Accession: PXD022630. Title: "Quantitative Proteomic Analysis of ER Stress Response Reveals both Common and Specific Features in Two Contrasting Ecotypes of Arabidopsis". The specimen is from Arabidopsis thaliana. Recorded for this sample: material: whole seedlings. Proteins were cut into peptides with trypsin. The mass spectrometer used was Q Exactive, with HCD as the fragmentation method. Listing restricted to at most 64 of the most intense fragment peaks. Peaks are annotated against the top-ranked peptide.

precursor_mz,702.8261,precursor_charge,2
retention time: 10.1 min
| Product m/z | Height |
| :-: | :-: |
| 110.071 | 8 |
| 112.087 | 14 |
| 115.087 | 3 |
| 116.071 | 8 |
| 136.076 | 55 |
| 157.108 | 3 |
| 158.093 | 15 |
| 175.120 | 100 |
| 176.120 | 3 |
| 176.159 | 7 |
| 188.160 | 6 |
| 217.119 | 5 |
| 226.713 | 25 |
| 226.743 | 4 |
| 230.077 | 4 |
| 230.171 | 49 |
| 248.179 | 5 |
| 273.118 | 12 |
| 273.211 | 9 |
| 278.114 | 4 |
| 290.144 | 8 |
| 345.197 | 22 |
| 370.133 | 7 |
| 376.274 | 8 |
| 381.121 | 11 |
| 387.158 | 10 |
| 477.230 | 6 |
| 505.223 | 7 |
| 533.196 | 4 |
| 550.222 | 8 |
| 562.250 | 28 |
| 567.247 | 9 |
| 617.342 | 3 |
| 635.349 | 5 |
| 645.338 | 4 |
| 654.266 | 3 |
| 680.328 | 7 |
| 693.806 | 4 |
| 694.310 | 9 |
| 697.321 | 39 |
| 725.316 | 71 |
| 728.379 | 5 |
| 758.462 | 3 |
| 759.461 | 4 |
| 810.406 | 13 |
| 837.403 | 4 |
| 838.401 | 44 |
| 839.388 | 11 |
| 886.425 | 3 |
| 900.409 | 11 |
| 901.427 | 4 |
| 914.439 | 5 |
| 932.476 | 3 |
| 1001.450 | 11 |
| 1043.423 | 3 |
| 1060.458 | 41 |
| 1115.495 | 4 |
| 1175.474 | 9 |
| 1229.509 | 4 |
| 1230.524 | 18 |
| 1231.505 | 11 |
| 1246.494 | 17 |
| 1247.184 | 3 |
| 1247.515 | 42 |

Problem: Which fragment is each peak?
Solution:
175.120,y1
290.144,y2
567.247,y4
680.328,y5
900.409,y7
1060.458,y8
345.197,b1
505.223,b2
562.250,b3
725.316,b4
838.401,b5
1001.450,b6
1115.495,b7
1230.524,b8
157.108,y1-H2O
158.093,y1-NH3
273.118,y2-NH3
387.158,y3-NH3
550.222,y4-NH3
1043.423,y8-NH3
477.230,a2
697.321,a4
810.406,a5
693.806,p-H2O^2+
694.310,p-NH3^2+
230.077,internal-ND
278.114,internal-YN
381.121,internal-C[Carbamidomethyl]GY
112.087,imm R-NH3
136.076,imm Y
230.171,intact tag
176.120,y1 M+1
901.427,y7 M+1

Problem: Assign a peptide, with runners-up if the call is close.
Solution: [TMT6plex]-DC[Carbamidomethyl]GYIYNDR
Reliability: fairly confident

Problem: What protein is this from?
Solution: (thale cress) hypothetical protein (AT9943_LOCUS21853, A0A7G2FHA0), residues 71 to 79; it is shared, with other genes numbering 2.